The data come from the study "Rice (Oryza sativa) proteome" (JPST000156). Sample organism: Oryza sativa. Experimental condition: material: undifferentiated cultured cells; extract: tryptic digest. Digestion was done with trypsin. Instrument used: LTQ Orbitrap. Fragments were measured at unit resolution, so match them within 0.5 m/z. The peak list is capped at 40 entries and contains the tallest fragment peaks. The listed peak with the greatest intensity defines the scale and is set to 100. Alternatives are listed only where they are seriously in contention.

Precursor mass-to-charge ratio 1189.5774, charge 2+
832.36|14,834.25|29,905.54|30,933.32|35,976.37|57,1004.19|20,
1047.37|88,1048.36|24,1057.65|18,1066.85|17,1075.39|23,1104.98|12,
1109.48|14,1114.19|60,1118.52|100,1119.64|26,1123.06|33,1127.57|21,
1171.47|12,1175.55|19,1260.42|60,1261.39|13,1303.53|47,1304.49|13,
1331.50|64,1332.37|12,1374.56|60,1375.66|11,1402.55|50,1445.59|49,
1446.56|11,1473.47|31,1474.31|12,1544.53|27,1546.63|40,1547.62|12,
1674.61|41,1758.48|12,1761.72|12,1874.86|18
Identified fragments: 832.36 (y8); 834.25 (b8); 933.32 (y9); 976.37 (b10); 1047.37 (b11); 1048.36 (b11+i); 1075.39 (y11); 1118.52 (b12); 1119.64 (b12+i); 1123.06 (b25^2); 1175.55 (b13); 1260.42 (y14); 1261.39 (y14+i); 1303.53 (b15); 1304.49 (b15+i); 1331.50 (y15); 1332.37 (y15+i); 1374.56 (b16); 1375.66 (b16+i); 1402.55 (y16); 1445.59 (b17); 1446.56 (b17+i); 1473.47 (y17); 1474.31 (y17+i); 1544.53 (y18); 1546.63 (b18); 1547.62 (b18+i); 1674.61 (b20); 1761.72 (b21); 1874.86 (b22)
Best candidate: GKFTADDVAAAAGGAAATGASLQEID
ID confidence: secure, 99%
Modified residues: none | Theoretical neutral mass: 2377.1397 Da | Error: +0.2 ppm | Explained intensity: 83% | Bond coverage: 14 of 25 | Observed mass: 2377.140 Da | Order not shown by the fragments: G1-V8, G14-A15, G19-A20, Q23-I25